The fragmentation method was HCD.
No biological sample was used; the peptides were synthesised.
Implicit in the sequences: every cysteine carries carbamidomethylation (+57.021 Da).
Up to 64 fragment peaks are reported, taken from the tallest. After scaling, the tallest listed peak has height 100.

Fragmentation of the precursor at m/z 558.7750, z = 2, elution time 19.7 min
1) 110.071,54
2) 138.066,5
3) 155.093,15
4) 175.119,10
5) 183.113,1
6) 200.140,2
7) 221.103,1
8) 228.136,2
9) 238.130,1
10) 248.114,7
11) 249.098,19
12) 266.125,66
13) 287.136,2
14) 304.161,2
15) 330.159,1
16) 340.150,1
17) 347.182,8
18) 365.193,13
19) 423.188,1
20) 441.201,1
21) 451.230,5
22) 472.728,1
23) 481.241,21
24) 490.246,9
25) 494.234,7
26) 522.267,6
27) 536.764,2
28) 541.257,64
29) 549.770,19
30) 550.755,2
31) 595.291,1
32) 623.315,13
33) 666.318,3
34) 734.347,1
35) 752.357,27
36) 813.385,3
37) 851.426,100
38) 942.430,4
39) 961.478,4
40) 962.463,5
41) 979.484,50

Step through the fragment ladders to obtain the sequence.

Precursor m/z 558.7750, charge 2+, neutral mass 1115.535 Da.

y ladder (C-terminus first), start = water + proton (19.018):
y1 175.119: +156.101 = R
y2 304.161: +129.042 = E
y3 451.230: +147.069 = F
y4 522.267: +71.037 = A
y5 623.315: +101.048 = T
y6 752.357: +129.042 = E
y7 851.426: +99.069 = V
y8 979.484: +128.058 = Q
Last y -> MH+ (whole peptide): 137.06 = H

For the b series, read from the N-terminus and start from a proton (1.007):
b2 266.125: +265.118 = a gap that may be H + Q (this step gives no order)
b3 365.193: +99.068 = V
b4 494.234: +129.041 = E
b6 666.318: +172.084 = a gap that may be A + T (this step gives no order)
b7 813.385: +147.067 = F
b8 942.430: +129.045 = E
Delta mass, final b ion to full peptide (MH+ minus water): 156.10 = R

The matched sequence, HQVETAFER, has a theoretical mass of 1115.536 Da.

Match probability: 99%
Matched peaks: 175.119 y1; 304.161 y2; 451.230 y3; 522.267 y4; 623.315 y5; 752.357 y6; 851.426 y7; 979.484 y8; 490.246 y8^2; 266.125 b2; 365.193 b3; 494.234 b4; 666.318 b6; 813.385 b7; 942.430 b8; 287.136 y2-NH3; 734.347 y6-H2O; 961.478 y8-H2O; 962.463 y8-NH3; 481.241 y8-H2O^2; 248.114 b2-H2O; 249.098 b2-NH3; 347.182 b3-H2O; 238.130 a2; 549.770 parent-H2O^2; 200.140 internal QV-CO; 228.136 internal QV; 110.071 imm(H)